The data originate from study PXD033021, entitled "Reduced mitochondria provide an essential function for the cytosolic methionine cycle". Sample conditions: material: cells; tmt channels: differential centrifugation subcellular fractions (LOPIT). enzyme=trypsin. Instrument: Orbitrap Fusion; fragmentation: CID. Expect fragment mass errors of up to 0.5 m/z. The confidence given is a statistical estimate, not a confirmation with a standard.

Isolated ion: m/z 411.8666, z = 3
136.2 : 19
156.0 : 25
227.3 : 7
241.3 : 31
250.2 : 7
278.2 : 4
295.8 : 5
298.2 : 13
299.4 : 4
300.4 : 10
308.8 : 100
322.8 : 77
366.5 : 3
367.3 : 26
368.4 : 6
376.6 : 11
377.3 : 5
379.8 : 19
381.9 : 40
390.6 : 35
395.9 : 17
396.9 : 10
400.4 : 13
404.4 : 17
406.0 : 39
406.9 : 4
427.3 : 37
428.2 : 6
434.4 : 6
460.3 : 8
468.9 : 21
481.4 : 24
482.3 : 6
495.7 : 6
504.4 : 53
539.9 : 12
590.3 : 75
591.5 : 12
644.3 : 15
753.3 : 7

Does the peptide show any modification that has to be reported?
Yes, it bears a TMT 6/10/11-plex tag on the N-terminus.

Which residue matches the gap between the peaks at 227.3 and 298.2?
Gap 70.9: alanine (A), residue mass 71.0.

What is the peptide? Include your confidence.
(+229.16)-HNYYEAAH [99%]

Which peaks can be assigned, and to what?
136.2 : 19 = immonium Y
156.0 : 25 = y1
227.3 : 7 = y2
241.3 : 31 = b2^2
250.2 : 7 = ?
278.2 : 4 = ?
295.8 : 5 = y5^2
298.2 : 13 = y3
299.4 : 4 = ?
300.4 : 10 = ?
308.8 : 100 = ?
322.8 : 77 = b3^2
366.5 : 3 = ?
367.3 : 26 = b1
368.4 : 6 = b1+i
376.6 : 11 = ?
377.3 : 5 = ?
379.8 : 19 = ?
381.9 : 40 = ?
390.6 : 35 = ?
395.9 : 17 = ?
396.9 : 10 = ?
400.4 : 13 = ?
404.4 : 17 = b4^2
406.0 : 39 = prec-H2O^3
406.9 : 4 = ?
427.3 : 37 = y4
428.2 : 6 = y4+i
434.4 : 6 = y7^2
460.3 : 8 = ?
468.9 : 21 = b5^2
481.4 : 24 = b2
482.3 : 6 = b2+i
495.7 : 6 = ?
504.4 : 53 = b6^2
539.9 : 12 = b7^2
590.3 : 75 = y5
591.5 : 12 = y5+i
644.3 : 15 = b3
753.3 : 7 = y6

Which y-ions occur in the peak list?
y1, y2, y3, y4, y5, y6 and y7.

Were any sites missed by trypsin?
Zero.

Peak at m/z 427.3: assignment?
Ion y4 is the peak at m/z 427.3: the last 4 residues (EAAH), charge 1+.

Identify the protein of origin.
dihydropyrimidine dehydrogenase (NADP(+)) (PAPYR_7651, A0ABQ8UI72), residues 106 to 113.